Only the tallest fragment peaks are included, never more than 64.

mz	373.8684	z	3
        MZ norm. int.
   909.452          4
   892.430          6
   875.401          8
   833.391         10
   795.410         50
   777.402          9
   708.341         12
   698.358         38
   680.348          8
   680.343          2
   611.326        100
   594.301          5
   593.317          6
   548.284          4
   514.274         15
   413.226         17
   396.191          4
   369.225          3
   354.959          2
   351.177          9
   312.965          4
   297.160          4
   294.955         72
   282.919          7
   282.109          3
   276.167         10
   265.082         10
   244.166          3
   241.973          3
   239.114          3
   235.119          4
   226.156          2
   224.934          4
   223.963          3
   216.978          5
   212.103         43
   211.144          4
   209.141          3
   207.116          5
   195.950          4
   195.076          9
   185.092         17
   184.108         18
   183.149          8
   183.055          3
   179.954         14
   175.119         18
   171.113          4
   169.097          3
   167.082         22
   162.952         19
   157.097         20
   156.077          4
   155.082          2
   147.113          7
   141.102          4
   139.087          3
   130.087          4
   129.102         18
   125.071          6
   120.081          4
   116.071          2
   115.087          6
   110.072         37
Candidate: LPNPSPTHTR
Confidence: confident
Other candidates: none found
Mods: none
Share of listed intensity explained: 62%
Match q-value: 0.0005
Order not fixed by the main ion series: L1-P2
Fragment matches:
ion	m/z
y(5)	611.326
y(7)	795.410
PN internal	212.103
y(6)	698.358
immonium H	110.072
PS-H2O internal	167.082
PS-CO internal	157.097
y(1)	175.119
PN-CO internal	184.108
y(3)	413.226
PS internal	185.092
y(4)	514.274
y(2)	276.167
y(7)-H2O	777.402
a(2)	183.149
y(6)-H2O	680.348
y(8)-NH3	892.430
y(5)-H2O	593.317
y(3)++	207.116
y(5)-NH3	594.301
PNPS internal	396.191
y(5)-H2O++	297.160
b(2)	211.144
y(8)	909.452
TH internal	239.114

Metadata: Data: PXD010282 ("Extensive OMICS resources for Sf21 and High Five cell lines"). The study covers Spodoptera frugiperda and Trichoplusia ni. The sample: strain: Sf21; material: cells; extract: tryptic peptides, high pH reversed-phase prefractionated; method: MaxQuant Andromeda peak list, HCD FTMS. The digest was prepared with trypsin. The peak lists were processed by MaxQuant, which moves fragments of known charge to their 1+ m/z.